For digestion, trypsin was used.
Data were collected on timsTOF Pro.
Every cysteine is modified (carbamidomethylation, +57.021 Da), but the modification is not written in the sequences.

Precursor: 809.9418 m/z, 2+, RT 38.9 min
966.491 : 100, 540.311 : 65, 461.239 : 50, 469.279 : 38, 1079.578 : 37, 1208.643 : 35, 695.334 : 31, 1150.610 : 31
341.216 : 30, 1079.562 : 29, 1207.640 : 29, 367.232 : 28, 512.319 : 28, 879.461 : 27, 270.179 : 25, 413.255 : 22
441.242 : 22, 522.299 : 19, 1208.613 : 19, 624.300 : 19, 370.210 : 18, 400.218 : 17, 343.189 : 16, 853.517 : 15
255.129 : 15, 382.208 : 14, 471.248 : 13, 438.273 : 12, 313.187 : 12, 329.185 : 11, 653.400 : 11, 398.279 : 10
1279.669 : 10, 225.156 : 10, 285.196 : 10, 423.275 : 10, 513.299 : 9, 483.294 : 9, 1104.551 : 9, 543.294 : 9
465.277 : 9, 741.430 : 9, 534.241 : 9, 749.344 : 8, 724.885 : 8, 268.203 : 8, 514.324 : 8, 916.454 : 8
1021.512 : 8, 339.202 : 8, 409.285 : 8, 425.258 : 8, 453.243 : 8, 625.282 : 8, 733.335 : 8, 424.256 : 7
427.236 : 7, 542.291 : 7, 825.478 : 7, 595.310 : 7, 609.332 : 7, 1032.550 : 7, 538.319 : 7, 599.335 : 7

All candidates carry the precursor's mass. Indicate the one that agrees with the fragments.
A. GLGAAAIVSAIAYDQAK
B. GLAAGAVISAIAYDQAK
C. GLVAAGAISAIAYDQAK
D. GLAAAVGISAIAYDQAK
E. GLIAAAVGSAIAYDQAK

It's C: GLVAAGAISAIAYDQAK.

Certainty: high, 99%
Fragment matches: 461.239 [y4]; 624.300 [y5]; 695.334 [y6]; 879.461 [y8]; 966.491 [y9]; 1079.578 [y10]; 1150.610 [y11]; 1207.640 [y12]; 724.885 [y15^2+]; 270.179 [b3]; 341.216 [b4]; 469.279 [b6]; 540.311 [b7]; 653.400 [b8]; 329.185 [y3-NH3]; 595.310 [y12-H2O^2+]; 522.299 [b7-H2O]; 512.319 [a7]; 313.187 [AGAI internal]; 1208.643 [y12 13C]